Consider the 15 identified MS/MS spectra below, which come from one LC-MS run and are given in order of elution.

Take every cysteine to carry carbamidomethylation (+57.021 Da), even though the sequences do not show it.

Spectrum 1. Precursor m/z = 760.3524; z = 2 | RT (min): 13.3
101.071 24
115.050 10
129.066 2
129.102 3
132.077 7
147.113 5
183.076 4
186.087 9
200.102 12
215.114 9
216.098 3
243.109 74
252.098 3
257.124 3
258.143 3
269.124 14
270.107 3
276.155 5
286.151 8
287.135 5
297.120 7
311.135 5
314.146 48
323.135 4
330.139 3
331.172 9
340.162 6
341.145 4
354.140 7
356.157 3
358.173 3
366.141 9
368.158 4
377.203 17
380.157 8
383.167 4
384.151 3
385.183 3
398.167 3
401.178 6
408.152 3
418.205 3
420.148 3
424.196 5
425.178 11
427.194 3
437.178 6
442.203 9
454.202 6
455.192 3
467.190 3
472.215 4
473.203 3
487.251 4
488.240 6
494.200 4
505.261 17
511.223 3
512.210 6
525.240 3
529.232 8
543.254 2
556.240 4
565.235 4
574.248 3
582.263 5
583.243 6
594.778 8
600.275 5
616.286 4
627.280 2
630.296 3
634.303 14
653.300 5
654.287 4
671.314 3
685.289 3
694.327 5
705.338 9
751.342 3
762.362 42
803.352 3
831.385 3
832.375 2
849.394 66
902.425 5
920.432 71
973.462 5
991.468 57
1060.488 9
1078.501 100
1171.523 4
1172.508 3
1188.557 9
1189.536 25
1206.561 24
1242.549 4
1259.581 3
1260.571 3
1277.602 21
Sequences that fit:
1. GGQAQSAASGAEQTEK (prob. 99%)
Modified residues: none; Theoretical neutral mass: 1518.6910 Da; Mass error: -0.5 ppm; Residues the ladder does not order: none
Peak annotations: imm. Q 101.071, b2 115.050, internal GA 129.066, y1-H2O 129.102, y1 147.113, internal GQ 186.087, internal QA 200.102, a3 215.114, internal QS 216.098, b3 243.109, internal GQA 257.124, y2-H2O 258.143, internal AQS-H2O 269.124, y2 276.155, a4 286.151, internal AQS 287.135, b4-NH3 297.120, b4 314.146, internal AQSA 358.173, y3 377.203, internal GQAQ 385.183, b5-H2O 424.196, b5-NH3 425.178, b5 442.203, y4-H2O 487.251, y4 505.261, b6-H2O 511.223, b6-NH3 512.210, b6 529.232, b7-H2O 582.263, b7-NH3 583.243, y12-H2O++ 594.778, b7 600.275, y13-H2O++ 630.296, y5 634.303, b8-H2O 653.300, b8-NH3 654.287, b8 671.314, y14-H2O++ 694.327, y6 705.338, parent-H2O++ 751.342, y7 762.362, y8-H2O 831.385, y8-NH3 832.375, y8 849.394, y9-H2O 902.425, y9 920.432, y10-H2O 973.462, y10 991.468, y11-H2O 1060.488, y11 1078.501, y12-H2O 1188.557, y12-NH3 1189.536, y12 1206.561, y13-H2O 1259.581, y13-NH3 1260.571, y13 1277.602

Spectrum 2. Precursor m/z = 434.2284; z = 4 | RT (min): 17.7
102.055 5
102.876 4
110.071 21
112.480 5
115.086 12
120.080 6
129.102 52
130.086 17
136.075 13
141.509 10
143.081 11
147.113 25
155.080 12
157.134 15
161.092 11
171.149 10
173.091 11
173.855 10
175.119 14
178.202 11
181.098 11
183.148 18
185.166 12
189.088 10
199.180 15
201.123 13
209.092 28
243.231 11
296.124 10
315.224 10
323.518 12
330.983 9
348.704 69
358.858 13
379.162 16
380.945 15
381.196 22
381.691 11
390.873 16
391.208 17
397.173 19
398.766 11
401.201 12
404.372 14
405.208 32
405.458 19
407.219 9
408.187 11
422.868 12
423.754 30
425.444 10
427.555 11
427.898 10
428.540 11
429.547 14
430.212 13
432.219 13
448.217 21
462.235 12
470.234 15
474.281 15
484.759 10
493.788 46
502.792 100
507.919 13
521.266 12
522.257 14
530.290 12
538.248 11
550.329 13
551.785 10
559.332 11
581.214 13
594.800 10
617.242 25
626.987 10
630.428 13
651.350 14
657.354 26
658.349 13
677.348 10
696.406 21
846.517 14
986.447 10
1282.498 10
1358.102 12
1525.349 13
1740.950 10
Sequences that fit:
1. EPSTSDLGTTDVQKKK (prob. 90%)
Modified residues: none; Theoretical neutral mass: 1732.8843 Da; Mass error: +0.1 ppm; Residues the ladder does not order: E1-D6, T10-D11, V12-K15
Peak annotations: a1 102.055, y1-H2O 129.102, y1-NH3 130.086, y1 147.113, b2-H2O 209.092, b3-H2O 296.124, b4-H2O 397.173, y7++ 423.754, y8++ 474.281, y9-H2O++ 493.788, y9++ 502.792, y10-H2O++ 550.329, y10++ 559.332, b6 617.242, y5 630.428, y12-H2O++ 651.350, y7 846.517

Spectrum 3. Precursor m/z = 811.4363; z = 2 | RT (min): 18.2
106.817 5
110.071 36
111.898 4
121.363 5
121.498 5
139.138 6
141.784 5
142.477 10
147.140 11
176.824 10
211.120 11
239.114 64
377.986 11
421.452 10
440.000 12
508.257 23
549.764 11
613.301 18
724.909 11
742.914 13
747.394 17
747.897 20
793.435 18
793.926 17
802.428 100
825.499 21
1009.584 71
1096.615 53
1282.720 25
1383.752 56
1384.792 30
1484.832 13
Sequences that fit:
1. HTTSVSPSPAGRSPLK (prob. 90%)
Modified residues: none; Theoretical neutral mass: 1620.8584 Da; Mass error: -0.2 ppm; Residues the ladder does not order: S4-V5, P7-S8, P9-K16
Peak annotations: imm. H 110.071, a2 211.120, b2 239.114, b5-H2O 508.257, b6 613.301, y15++ 742.914, parent-H2O++ 802.428, y8 825.499, y10 1009.584, y11 1096.615, y13 1282.720, y14 1383.752, y15 1484.832

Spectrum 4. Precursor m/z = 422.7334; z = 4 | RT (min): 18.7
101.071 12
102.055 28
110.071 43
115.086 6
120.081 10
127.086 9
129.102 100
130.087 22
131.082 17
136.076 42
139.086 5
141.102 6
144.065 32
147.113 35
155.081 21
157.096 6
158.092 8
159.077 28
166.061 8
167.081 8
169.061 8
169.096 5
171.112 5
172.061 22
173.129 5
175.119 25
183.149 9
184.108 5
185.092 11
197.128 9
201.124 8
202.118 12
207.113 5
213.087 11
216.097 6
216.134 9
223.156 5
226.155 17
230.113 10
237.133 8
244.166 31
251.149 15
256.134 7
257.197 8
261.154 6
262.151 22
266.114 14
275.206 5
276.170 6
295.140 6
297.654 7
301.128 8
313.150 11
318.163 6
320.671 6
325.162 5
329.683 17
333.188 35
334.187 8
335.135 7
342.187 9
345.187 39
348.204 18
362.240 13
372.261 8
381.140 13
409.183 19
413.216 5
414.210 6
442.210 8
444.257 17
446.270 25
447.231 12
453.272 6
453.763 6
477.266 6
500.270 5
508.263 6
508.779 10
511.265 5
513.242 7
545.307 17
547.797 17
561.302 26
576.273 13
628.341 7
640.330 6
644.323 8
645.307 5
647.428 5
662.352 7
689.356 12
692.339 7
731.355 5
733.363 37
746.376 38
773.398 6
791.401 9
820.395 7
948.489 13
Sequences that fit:
1. SAAPSQLQGNSFKKPK (prob. 90%)
Modified residues: none; Theoretical neutral mass: 1686.9053 Da; Mass error: -0.5 ppm; Residues the ladder does not order: S1-A2, P4-S11, F12-K13
Peak annotations: imm. Q 101.071, imm. F 120.081, y1-H2O 129.102, y1-NH3 130.087, a2 131.082, y1 147.113, b2 159.077, a3 202.118, y2-H2O 226.155, b3 230.113, y2 244.166, y3 372.261, y8-H2O++ 444.257, y9-NH3++ 508.779, y5 647.428

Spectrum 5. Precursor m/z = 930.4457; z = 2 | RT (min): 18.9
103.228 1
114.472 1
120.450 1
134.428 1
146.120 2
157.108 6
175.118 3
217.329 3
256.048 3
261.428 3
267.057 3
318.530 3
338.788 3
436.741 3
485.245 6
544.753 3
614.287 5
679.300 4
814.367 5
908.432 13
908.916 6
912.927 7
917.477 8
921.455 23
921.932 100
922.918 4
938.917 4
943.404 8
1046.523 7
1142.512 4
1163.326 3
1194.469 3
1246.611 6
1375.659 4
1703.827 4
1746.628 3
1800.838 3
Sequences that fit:
1. RQAEEAEEQANTQLSR (prob. 90%)
Modified residues: none; Theoretical neutral mass: 1858.8769 Da; Mass error: -0.0 ppm; Residues the ladder does not order: R1-E4, A6-E7, Q9-A10, N11-T12, Q13-S15
Peak annotations: y1-H2O 157.108, y1 175.118, b4 485.245, b5 614.287, b12++ 679.300, b7 814.367, y8 917.477, parent-H2O++ 921.455, parent-NH3++ 921.932, b8 943.404, y9 1046.523, b10 1142.512, y11 1246.611, y12 1375.659

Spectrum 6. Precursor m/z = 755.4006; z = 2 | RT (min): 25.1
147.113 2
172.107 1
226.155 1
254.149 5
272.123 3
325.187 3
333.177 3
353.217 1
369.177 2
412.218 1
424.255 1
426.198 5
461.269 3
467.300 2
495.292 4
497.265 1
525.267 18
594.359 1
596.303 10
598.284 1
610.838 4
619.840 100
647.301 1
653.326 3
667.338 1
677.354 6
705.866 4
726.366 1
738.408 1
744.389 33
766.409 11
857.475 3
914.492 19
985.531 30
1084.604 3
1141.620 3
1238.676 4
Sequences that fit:
1. VGDPGVAGLPGEKGEK (prob. 99%)
Modified residues: none; Theoretical neutral mass: 1508.7835 Da; Mass error: +2.1 ppm; Residues the ladder does not order: P10-E12, G14-E15
Peak annotations: y1 147.113, internal PGV 254.149, b3 272.123, internal PGVA 325.187, y3 333.177, b4 369.177, internal PGEK 412.218, b5 426.198, y4 461.269, internal PGVAGL 495.292, b6 525.267, b7 596.303, internal PGEKGE 598.284, y13-H2O++ 610.838, y13++ 619.840, b8 653.326, y14++ 677.354, y15++ 705.866, y7 744.389, b9 766.409, y8 857.475, y9 914.492, y10 985.531, y11 1084.604, y12 1141.620, y13 1238.676

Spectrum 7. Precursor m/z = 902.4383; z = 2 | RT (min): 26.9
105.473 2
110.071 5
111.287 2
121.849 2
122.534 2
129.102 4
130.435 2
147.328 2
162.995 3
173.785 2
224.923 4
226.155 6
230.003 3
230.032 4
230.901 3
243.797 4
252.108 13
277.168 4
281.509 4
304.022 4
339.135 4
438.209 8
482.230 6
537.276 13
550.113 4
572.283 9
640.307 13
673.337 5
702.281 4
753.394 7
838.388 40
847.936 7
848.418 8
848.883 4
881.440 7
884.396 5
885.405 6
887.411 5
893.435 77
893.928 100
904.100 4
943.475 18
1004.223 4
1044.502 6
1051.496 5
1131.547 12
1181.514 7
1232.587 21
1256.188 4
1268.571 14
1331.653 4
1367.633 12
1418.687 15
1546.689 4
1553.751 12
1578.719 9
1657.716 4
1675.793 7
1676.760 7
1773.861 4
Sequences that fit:
1. KPCSVTSYQLSAGYSR (prob. 99%)
Modified residues: only the fixed ones; Theoretical neutral mass: 1802.8621 Da; Mass error: -0.0 ppm; Residues the ladder does not order: S11-A12, G13-R16
Peak annotations: b2 226.155, y4 482.230, b5 572.283, y6 640.307, b6 673.337, y7 753.394, y15++ 838.388, y8 881.440, parent-H2O++ 893.435, parent-NH3++ 893.928, y9 1044.502, b9 1051.496, y10 1131.547, y11 1232.587, y12 1331.653, y13 1418.687, y14 1578.719, y15 1675.793

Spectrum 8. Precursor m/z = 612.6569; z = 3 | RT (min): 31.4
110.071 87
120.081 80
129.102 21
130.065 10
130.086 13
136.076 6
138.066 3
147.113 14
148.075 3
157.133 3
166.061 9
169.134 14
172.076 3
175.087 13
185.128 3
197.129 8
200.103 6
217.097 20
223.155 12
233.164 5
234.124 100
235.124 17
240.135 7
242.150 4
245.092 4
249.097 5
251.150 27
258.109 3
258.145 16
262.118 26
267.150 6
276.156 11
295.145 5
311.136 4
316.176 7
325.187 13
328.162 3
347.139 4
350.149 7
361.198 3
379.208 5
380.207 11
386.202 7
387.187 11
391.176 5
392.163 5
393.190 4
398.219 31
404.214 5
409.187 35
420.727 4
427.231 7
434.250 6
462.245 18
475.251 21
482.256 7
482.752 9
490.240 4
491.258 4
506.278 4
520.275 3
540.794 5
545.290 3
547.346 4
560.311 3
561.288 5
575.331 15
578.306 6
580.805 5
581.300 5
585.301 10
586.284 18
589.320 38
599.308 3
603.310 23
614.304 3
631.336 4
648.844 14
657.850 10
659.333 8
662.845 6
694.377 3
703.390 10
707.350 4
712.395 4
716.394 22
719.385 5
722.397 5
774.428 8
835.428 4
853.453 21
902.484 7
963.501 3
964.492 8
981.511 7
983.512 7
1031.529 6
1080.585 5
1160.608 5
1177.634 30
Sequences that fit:
1. NFFLHPVQHIQAQEK (prob. 99%)
Modified residues: none; Theoretical neutral mass: 1834.9479 Da; Mass error: +0.6 ppm; Residues the ladder does not order: N1-F2
Peak annotations: imm. H 110.071, imm. F 120.081, y1-H2O 129.102, y1-NH3 130.086, y1 147.113, internal PV-CO 169.134, internal PV 197.129, internal QA 200.103, internal LH-CO 223.155, a2 234.124, internal IQ 242.150, b2-NH3 245.092, internal LH 251.150, internal QE 258.109, y2-H2O 258.145, b2 262.118, internal FF-CO 267.150, y2 276.156, internal FF 295.145, internal PVQ 325.187, internal QAQ 328.162, internal QHI 379.208, y3-H2O 386.202, y3-NH3 387.187, b3-H2O 391.176, b3-NH3 392.163, internal FLH 398.219, y3 404.214, b3 409.187, y7++ 427.231, internal HPVQ 462.245, y4 475.251, y8-H2O++ 482.256, y8++ 491.258, y9++ 540.794, internal FFLH 545.290, internal PVQHI 575.331, y10-NH3++ 580.805, y5-H2O 585.301, y5-NH3 586.284, y10++ 589.320, y5 603.310, a5 631.336, y11-H2O++ 648.844, y11++ 657.850, b5 659.333, internal PVQHIQ 703.390, y6 716.394, y7 853.453, y8-H2O 963.501, y8-NH3 964.492, y8 981.511, b8 983.512, y9 1080.585, y10-NH3 1160.608, y10 1177.634

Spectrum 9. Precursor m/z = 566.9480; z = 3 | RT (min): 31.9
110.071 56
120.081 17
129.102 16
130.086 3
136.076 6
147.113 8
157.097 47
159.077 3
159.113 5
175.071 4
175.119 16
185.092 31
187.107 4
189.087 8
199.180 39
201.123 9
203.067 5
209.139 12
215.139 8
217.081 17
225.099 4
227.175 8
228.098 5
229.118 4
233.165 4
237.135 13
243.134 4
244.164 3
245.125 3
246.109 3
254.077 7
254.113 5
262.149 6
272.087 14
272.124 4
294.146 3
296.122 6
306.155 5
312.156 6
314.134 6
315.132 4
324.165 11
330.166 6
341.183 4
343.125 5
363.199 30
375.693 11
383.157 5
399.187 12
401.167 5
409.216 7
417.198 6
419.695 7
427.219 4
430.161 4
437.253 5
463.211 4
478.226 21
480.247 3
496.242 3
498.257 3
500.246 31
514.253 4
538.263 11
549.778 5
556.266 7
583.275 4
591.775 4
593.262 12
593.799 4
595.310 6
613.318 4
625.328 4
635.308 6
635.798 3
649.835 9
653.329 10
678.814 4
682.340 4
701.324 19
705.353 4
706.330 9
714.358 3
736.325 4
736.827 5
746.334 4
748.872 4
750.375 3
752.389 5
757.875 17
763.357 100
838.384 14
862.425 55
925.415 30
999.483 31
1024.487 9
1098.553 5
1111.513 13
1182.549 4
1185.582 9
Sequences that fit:
1. SPSEISVHVGIDDTSR (prob. 99%)
Modified residues: none; Theoretical neutral mass: 1697.8220 Da; Mass error: +0.1 ppm; Residues the ladder does not order: S1-P2, I11-D12
Peak annotations: imm. H 110.071, a2 157.097, internal SV-CO 159.113, y1 175.119, b2 185.092, internal SV 187.107, internal TS 189.087, internal IS 201.123, internal VH-CO 209.139, internal EI-CO 215.139, internal SE 217.081, internal ID 229.118, internal VH 237.135, internal EI 243.134, y2-NH3 245.125, b3-H2O 254.113, y2 262.149, b3 272.124, internal PSE-H2O 296.122, internal SVH-H2O 306.155, internal SEI-H2O 312.156, internal PSE 314.134, internal SVH 324.165, internal SEI 330.166, y3 363.199, b4-H2O 383.157, b4 401.167, internal SEIS 417.198, internal PSEI 427.219, internal ISVH 437.253, y4 478.226, b5-H2O 496.242, y9++ 500.246, b5 514.253, y10++ 549.778, b6-H2O 583.275, internal PSEISV 613.318, y12++ 649.835, b7-H2O 682.340, y13-H2O++ 705.353, y6 706.330, y13++ 714.358, y7-NH3 746.334, y14-H2O++ 748.872, y14++ 757.875, y7 763.357, y8 862.425, y9 999.483, y10 1098.553, y11 1185.582

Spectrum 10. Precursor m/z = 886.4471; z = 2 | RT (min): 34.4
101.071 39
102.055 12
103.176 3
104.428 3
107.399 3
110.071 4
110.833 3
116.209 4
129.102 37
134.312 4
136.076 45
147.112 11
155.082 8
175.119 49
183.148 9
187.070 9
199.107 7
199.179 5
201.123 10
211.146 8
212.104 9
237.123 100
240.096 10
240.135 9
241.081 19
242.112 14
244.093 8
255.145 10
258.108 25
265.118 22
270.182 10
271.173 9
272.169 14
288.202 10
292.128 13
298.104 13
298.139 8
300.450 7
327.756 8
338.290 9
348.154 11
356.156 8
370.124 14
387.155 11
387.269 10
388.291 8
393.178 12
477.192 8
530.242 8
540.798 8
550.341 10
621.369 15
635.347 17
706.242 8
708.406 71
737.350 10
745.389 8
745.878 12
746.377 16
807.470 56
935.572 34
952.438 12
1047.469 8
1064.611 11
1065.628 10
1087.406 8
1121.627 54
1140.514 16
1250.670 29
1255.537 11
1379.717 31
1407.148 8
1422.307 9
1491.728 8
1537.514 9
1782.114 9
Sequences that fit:
1. TYQEEGEKVSAYVLR (prob. 99%)
Modified residues: none; Theoretical neutral mass: 1770.8788 Da; Mass error: +0.5 ppm; Residues the ladder does not order: T1-Y2
Peak annotations: imm. Q 101.071, imm. E 102.055, imm. Y 136.076, y1 175.119, internal EG 187.070, a2 237.123, internal QE-H2O 240.096, internal QE 258.108, b2 265.118, y2-NH3 271.173, y2 288.202, internal YQ 292.128, y3 387.269, b3 393.178, y4 550.341, y5 621.369, y6 708.406, y13-H2O++ 745.389, y13-NH3++ 745.878, y13-NH3++ M+1 746.377, y7 807.470, y8 935.572, b9-NH3 1047.469, y9 1064.611, y10 1121.627, y11 1250.670, y12 1379.717

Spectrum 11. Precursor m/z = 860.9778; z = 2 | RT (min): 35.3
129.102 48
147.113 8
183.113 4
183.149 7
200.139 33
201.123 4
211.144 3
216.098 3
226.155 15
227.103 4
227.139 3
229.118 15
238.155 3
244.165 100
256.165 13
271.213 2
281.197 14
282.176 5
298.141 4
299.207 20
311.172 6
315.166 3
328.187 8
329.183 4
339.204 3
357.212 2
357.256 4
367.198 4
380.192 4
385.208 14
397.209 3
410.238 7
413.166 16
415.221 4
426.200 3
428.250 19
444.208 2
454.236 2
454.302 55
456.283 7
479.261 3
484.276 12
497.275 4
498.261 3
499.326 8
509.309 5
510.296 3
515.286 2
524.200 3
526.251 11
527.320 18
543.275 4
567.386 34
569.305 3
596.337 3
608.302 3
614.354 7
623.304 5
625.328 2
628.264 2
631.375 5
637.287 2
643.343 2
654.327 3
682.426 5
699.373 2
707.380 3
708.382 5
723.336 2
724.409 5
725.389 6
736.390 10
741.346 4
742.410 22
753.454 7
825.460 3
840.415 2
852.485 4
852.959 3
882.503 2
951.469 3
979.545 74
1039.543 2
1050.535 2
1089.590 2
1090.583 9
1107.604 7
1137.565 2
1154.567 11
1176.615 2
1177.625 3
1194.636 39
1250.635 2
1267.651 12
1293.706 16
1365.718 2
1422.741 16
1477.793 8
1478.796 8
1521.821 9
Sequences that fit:
1. AKVEVSQPEADLPLPK (prob. 99%)
Modified residues: none; Theoretical neutral mass: 1719.9407 Da; Mass error: +0.2 ppm; Residues the ladder does not order: P8-E9, P13-L14
Peak annotations: y1-H2O 129.102, y1 147.113, b2-NH3 183.113, internal LP-CO 183.149, b2 200.139, internal VE-CO 201.123, internal LP 211.144, internal SQ 216.098, y2-H2O 226.155, internal PE 227.103, y2-NH3 227.139, internal VE 229.118, y2 244.165, a3 271.213, b3-H2O 281.197, internal PEA 298.141, b3 299.207, internal VSQ 315.166, internal VEV 328.187, internal KVE-H2O 339.204, internal KVE 357.212, internal ADLP 397.209, b4-H2O 410.238, internal PEAD 413.166, internal VEVS 415.221, internal QPEA 426.200, b4 428.250, internal EVSQ 444.208, y4 454.302, internal KVEV 456.283, a5 499.326, b5-H2O 509.309, b5-NH3 510.296, internal PEADL 526.251, b5 527.320, y5 567.386, b6-H2O 596.337, b6 614.354, internal PEADLP 623.304, b12-H2O++ 625.328, b7-NH3 725.389, b7 742.410, y7 753.454, y15++ 825.460, b9-NH3 951.469, y9 979.545, b10 1039.543, y10-H2O 1089.590, y10-NH3 1090.583, y10 1107.604, b11 1154.567, y11-H2O 1176.615, y11 1194.636, b12-NH3 1250.635, b12 1267.651, y12 1293.706, y13 1422.741, b14 1477.793, b14 M+1 1478.796, y14 1521.821

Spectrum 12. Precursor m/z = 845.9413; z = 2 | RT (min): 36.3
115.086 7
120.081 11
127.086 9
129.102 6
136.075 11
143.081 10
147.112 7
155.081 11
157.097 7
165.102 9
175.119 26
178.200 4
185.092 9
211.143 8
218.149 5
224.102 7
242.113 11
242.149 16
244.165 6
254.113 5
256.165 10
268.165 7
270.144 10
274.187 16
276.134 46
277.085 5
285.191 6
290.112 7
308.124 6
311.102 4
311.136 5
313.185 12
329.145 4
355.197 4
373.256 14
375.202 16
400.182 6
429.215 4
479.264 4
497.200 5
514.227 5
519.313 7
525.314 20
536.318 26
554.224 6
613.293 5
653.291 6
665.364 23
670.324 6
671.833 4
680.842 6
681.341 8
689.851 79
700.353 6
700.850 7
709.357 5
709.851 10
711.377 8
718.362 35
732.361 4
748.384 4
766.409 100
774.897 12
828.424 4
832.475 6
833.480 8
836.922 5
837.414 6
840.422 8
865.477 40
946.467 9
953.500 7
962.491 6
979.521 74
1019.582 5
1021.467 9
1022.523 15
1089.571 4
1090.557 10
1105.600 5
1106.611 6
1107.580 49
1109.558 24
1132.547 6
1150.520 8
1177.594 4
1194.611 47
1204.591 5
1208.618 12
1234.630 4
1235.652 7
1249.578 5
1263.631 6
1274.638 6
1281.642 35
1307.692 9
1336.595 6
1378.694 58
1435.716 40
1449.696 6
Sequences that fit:
1. AALGPSSQNVTEYVVR (prob. 99%)
Modified residues: none; Theoretical neutral mass: 1689.8686 Da; Mass error: -0.3 ppm; Residues the ladder does not order: none
Peak annotations: a2 115.086, internal GP-CO 127.086, imm. Y 136.075, b2 143.081, internal GP 155.081, internal PS-CO 157.097, y1 175.119, internal PS 185.092, internal GPS-H2O 224.102, internal GPS 242.113, internal ALG 242.149, b3 256.165, internal LGP 268.165, y2 274.187, a4 285.191, b4 313.185, internal GPSS 329.145, internal LGPS 355.197, y3 373.256, internal PSSQ 400.182, b6-H2O 479.264, internal PSSQN 514.227, y4 536.318, internal PSSQNV 613.293, y5 665.364, y12-H2O++ 680.842, y12-NH3++ 681.341, y12++ 689.851, y13-H2O++ 709.357, y13-NH3++ 709.851, y13++ 718.362, y6 766.409, y14++ 774.897, y7 865.477, y8-NH3 962.491, y8 979.521, y9-H2O 1089.571, y9-NH3 1090.557, y9 1107.580, y10-NH3 1177.594, y10 1194.611, y11-H2O 1263.631, y11 1281.642, y12 1378.694, y13 1435.716

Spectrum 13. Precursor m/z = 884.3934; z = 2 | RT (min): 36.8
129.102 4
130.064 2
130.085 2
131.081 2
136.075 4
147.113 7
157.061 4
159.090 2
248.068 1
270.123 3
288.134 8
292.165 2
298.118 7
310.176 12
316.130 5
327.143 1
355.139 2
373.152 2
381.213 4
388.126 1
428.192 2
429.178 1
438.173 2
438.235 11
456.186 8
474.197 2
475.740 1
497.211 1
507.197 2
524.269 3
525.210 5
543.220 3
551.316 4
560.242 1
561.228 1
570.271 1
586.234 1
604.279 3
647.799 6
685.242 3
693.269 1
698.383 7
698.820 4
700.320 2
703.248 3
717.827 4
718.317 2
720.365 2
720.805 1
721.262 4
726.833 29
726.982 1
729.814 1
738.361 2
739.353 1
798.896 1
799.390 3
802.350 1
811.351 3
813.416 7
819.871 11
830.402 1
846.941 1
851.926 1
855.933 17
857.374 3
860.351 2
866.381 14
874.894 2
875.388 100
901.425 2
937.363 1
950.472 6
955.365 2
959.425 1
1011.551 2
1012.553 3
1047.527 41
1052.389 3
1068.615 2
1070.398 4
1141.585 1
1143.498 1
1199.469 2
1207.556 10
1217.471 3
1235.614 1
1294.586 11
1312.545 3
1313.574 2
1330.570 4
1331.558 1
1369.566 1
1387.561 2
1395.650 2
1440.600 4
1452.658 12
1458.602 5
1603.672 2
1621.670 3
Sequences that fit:
1. EWGTSCPHDFLGAYK (prob. 99%)
Modified residues: only the fixed ones; Theoretical neutral mass: 1766.7723 Da; Mass error: -0.0 ppm; Residues the ladder does not order: none
Peak annotations: y1-H2O 129.102, y1-NH3 130.085, imm. Y 136.075, y1 147.113, imm. W 159.090, internal SC 248.068, a2 288.134, y2-H2O 292.165, b2-H2O 298.118, y2 310.176, b2 316.130, b3-H2O 355.139, b3 373.152, y3 381.213, y4 438.235, b4-H2O 456.186, b4 474.197, y8++ 475.740, internal PHDF 497.211, y9++ 524.269, b5-H2O 543.220, y5 551.316, b5 561.228, y10++ 604.279, y11++ 647.799, a6 693.269, y6 698.383, b6-H2O 703.248, y13-H2O++ 717.827, y13-NH3++ 718.317, b13-H2O++ 720.805, b6 721.262, y13++ 726.833, b13++ 729.814, b14++ 811.351, y7 813.416, y14++ 819.871, parent-H2O++ 875.388, b8-H2O 937.363, y8 950.472, b8 955.365, y9 1047.527, b9-H2O 1052.389, b9 1070.398, b10-H2O 1199.469, y10 1207.556, b10 1217.471, y11 1294.586, b11-H2O 1312.545, b12-H2O 1369.566, b12 1387.561, y12 1395.650, b13-H2O 1440.600, y13 1452.658, b13 1458.602, b14-H2O 1603.672, b14 1621.670

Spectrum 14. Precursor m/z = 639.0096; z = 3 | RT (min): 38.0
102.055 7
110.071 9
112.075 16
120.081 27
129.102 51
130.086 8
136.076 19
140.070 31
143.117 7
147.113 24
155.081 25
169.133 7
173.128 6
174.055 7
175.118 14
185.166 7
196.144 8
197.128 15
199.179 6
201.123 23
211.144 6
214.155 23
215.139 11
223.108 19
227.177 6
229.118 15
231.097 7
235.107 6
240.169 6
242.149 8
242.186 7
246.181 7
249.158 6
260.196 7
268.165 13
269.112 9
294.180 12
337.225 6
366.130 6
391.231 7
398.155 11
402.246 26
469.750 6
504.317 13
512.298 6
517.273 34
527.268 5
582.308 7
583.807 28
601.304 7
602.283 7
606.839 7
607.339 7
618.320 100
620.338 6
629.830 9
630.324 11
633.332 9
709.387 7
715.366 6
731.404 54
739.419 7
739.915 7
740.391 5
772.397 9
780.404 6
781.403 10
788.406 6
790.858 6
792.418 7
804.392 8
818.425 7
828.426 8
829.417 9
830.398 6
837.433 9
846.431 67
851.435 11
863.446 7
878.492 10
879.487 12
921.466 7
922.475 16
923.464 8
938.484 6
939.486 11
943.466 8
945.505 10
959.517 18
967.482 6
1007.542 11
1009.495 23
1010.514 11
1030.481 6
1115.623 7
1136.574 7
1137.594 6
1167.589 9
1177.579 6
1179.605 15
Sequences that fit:
1. QILKNETELDITDNLR (prob. 99%)
Modified residues: none; Theoretical neutral mass: 1914.0058 Da; Mass error: +0.6 ppm; Residues the ladder does not order: Q1-I2, L3-E8, N14-L15
Peak annotations: imm. E 102.055, y1 175.118, a2 214.155, b2 242.149, b3-H2O 337.225, y3 402.246, b8-H2O++ 469.750, y4 517.273, b10-H2O++ 583.807, y5 618.320, parent-NH3+++ 633.332, b6-NH3 709.387, y6 731.404, y7-H2O 828.426, y14++ 837.433, y7 846.431, b8-H2O 938.484, b8-NH3 939.486, y8 959.517, b10-NH3 1167.589

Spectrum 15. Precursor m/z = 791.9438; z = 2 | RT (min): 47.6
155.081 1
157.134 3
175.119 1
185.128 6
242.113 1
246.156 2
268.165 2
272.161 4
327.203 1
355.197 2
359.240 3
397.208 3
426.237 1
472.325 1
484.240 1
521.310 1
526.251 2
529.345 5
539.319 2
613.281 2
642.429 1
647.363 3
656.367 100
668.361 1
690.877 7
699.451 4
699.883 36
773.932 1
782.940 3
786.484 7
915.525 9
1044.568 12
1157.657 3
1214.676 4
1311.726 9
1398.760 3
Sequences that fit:
1. ALSPGLEESGLGLLAR (prob. 99%)
Modified residues: none; Theoretical neutral mass: 1581.8726 Da; Mass error: +0.3 ppm; Residues the ladder does not order: A1-L2
Peak annotations: internal PG 155.081, a2 157.134, y1 175.119, b2 185.128, internal SPG 242.113, y2 246.156, internal PGL 268.165, b3 272.161, internal LSPG 355.197, y3 359.240, internal PGLE 397.208, b5 426.237, y4 472.325, b6-H2O 521.310, internal PGLEE 526.251, y5 529.345, b6 539.319, internal PGLEES 613.281, y6 642.429, y13-H2O++ 647.363, y13++ 656.367, b7 668.361, y14-H2O++ 690.877, y7 699.451, y14++ 699.883, parent-H2O++ 782.940, y8 786.484, y9 915.525, y10 1044.568, y11 1157.657, y12 1214.676, y13 1311.726, y14 1398.760

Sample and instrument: Experimental condition: run type: standard. These are HCD spectra. These are synthetic peptides, not a digest.